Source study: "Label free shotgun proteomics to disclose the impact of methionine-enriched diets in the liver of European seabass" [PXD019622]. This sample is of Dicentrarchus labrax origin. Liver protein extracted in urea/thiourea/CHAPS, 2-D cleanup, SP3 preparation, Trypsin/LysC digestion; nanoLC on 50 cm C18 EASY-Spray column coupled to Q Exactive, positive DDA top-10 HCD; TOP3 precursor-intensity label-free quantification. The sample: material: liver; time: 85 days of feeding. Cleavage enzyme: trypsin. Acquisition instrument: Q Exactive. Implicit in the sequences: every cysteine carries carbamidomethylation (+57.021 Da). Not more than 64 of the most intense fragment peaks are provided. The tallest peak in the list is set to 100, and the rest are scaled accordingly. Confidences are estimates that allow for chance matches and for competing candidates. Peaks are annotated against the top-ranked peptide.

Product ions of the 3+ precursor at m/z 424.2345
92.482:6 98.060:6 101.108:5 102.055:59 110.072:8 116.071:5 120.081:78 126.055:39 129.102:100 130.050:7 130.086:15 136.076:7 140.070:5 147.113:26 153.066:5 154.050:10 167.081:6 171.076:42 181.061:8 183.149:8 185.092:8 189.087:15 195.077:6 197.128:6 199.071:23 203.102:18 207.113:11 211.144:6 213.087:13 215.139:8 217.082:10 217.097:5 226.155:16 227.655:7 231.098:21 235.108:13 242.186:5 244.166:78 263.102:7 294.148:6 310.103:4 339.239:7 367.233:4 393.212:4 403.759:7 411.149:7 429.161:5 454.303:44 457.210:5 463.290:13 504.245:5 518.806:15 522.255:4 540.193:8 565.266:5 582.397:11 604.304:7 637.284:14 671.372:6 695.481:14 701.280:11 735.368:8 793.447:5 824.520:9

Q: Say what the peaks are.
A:
ion	m/z
y(1)	147.113
y(2)	244.166
y(4)	454.303
y(4)++	227.655
y(5)	582.397
y(6)	695.481
y(7)	824.520
y(8)++	463.290
b(2)	217.082
y(1)-H2O	129.102
y(1)-NH3	130.086
y(2)-H2O	226.155
y(3)-H2O	339.239
y(7)-H2O++	403.759
y(9)-H2O++	518.806
b(2)-H2O	199.071
b(4)-H2O	429.161
a(1)	102.055
a(2)	189.087
Imm-K	101.108

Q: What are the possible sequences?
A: ESETELKPLPK
Reliability: high

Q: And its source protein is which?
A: Alanine--tRNA ligase (AARS, A0A8C4ETP0), residues 261 to 271.